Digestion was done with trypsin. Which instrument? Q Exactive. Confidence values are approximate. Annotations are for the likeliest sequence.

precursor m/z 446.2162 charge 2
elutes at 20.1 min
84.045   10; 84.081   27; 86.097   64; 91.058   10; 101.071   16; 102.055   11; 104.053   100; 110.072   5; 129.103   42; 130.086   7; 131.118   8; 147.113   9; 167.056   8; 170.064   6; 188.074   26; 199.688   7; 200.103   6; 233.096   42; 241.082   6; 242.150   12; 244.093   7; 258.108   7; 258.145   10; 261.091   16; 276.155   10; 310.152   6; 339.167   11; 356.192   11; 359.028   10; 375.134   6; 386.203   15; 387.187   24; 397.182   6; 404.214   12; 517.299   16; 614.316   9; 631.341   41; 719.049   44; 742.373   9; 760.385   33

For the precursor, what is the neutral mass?
Applying (m/z − 1.00728) × 2 yields 890.418 Da.

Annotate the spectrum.
| m/z | ion |
|---|---|
| 147.113 | y1 +K |
| 276.155 | y2 +E |
| 404.214 | y3 +Q |
| 517.299 | y4 +L |
| 631.341 | y5 +N |
| 760.385 | y6 +E |
| 261.091 | b2 +ME |
| 375.134 | b3 +N |
| 129.103 | y1-H2O |
| 130.086 | y1-NH3 |
| 258.145 | y2-H2O |
| 386.203 | y3-H2O |
| 387.187 | y3-NH3 |
| 614.316 | y5-NH3 |
| 742.373 | y6-H2O |
| 233.096 | a2 |
| 242.150 | internal LQ |
| 244.093 | internal EN |
| 258.108 | internal QE |
| 356.192 | internal NLQ |
| 84.045 | Imm-E-H2O |
| 84.081 | Imm-K-NH3 |
| 86.097 | Imm-L/I |
| 101.071 | Imm-Q |
| 102.055 | Imm-E |
| 104.053 | Imm-M |

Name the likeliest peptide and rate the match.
{"MENLQEK": "99%"}

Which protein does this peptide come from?
Helix-turn-helix domain-containing protein (FUT82_01315, A0AAE6IRB6, Treponema phagedenis), residues 1 to 7 (not unique: other genes encoding it, 1).

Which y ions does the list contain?
y1, y2, y3, y4, y5 and y6.

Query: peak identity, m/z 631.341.
The peak at m/z 631.341 is the ion y5, which here means the last 5 residues (NLQEK), charge 1+.

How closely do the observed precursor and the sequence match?
The calculated value is m/z 446.2157, and the resulting error is +1.2 ppm.